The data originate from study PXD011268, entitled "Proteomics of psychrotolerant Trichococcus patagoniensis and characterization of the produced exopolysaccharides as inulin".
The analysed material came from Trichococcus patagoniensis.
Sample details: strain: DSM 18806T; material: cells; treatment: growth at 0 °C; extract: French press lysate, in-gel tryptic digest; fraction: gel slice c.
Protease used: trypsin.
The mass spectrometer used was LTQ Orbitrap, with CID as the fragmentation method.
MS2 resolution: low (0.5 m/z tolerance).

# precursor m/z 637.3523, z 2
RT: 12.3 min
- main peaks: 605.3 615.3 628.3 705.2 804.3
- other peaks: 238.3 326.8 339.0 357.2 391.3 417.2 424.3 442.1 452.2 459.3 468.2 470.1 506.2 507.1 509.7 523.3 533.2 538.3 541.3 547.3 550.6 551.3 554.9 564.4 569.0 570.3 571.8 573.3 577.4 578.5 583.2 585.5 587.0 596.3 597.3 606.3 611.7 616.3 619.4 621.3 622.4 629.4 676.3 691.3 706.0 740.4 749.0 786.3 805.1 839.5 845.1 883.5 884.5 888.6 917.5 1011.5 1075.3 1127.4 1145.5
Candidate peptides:
* TPGTIVASRPM(+15.99)K, 99%
Modified residues: oxidation on M11 | Theoretical neutral mass: 1272.6860 Da | Share of listed intensity explained: 42% | Bond coverage: 8 of 11 | Source protein: Cell shape-determining protein MreB (mreB, A0A2T5IR81)
Assignments:
b4-H2O	339.0
b4	357.2
b5-H2O	452.2
y8^2	459.3
b5	470.1
y10^2	538.3
y4	547.3
b6-H2O	551.3
y11^2	587.0
b7-H2O	622.4
p-H2O^2	628.3
y6	705.2
y7-H2O	786.3
y7	804.3
y7 iso1	805.1
b9	883.5
b9 iso1	884.5
y8	917.5
b11	1127.4